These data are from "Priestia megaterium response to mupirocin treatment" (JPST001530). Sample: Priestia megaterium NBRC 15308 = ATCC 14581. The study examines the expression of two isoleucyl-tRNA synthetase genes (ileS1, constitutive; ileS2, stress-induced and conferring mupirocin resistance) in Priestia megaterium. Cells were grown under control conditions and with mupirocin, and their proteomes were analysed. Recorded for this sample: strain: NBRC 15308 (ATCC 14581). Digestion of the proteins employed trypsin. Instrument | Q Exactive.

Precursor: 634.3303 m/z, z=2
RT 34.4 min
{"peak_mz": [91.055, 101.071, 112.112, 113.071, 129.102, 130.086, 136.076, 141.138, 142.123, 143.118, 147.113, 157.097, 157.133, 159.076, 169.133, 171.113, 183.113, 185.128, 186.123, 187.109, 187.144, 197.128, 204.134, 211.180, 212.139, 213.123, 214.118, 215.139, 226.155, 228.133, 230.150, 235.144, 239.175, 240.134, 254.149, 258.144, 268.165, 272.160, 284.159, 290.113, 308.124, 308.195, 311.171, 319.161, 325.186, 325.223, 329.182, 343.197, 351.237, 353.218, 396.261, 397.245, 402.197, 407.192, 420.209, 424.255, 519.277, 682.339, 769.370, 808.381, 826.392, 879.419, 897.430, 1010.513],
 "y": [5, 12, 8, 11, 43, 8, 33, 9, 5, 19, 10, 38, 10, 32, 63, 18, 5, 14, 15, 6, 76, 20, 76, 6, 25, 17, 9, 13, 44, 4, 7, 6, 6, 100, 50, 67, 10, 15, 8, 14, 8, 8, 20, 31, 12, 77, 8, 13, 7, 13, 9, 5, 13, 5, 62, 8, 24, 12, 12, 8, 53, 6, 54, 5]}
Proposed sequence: VGTIAGSYVTDGK
Confidence: 99%
Molecular formula: C55H90N14O20 | Theoretical neutral mass: 1266.6456 Da | Explained intensity: 70% | Cleavages seen: 11 of 12 | Taxon: Priestia megaterium | Measured neutral mass: 1266.646 Da | Residues whose order the peaks leave open: V1-G2
Fragment matches: a2 = 129.10; y1-NH3 = 130.09; imm. Y = 136.08; y1 = 147.11; b2 = 157.10; internal IA-CO = 157.13; internal GT = 159.08; internal IA = 185.13; y2-H2O = 186.12; y2-NH3 = 187.11; internal TI-CO = 187.14; internal TI-H2O = 197.13; y2 = 204.13; internal TI = 215.14; a3 = 230.15; b3-H2O = 240.13; internal GTI-H2O = 254.15; b3 = 258.14; internal GTI = 272.16; internal GSY-H2O = 290.11; internal GSY = 308.12; y3 = 319.16; internal IAGS = 329.18; internal GTIA = 343.20; b4-H2O = 353.22; y4-H2O = 402.20; internal GSYV = 407.19; y4 = 420.21; b5-H2O = 424.26; y5 = 519.28; y6 = 682.34; y7 = 769.37; y8-H2O = 808.38; y8 = 826.39; y9-H2O = 879.42; y9 = 897.43; y10 = 1010.51